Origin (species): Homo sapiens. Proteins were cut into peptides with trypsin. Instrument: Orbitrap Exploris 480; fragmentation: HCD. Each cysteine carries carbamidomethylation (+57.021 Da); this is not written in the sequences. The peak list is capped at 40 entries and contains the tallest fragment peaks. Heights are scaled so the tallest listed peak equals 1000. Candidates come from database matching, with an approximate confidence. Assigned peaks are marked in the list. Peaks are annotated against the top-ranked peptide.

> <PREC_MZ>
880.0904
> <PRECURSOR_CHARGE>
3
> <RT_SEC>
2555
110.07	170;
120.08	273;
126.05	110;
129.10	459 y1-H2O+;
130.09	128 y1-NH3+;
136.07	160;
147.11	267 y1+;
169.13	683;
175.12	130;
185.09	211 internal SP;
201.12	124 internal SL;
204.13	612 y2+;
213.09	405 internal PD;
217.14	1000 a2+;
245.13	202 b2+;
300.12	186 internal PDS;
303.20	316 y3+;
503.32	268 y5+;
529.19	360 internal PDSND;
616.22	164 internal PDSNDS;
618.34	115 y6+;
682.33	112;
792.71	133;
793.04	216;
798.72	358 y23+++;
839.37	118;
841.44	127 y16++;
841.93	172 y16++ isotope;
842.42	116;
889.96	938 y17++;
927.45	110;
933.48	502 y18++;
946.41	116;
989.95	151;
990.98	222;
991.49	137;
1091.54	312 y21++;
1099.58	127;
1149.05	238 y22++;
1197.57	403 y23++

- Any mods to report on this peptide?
  No reportable modification.

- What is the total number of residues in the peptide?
  Its length is 25 residues.

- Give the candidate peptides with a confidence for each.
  {"IMPDSNDSPPAEREPGEVVDSLVGK": 0.99}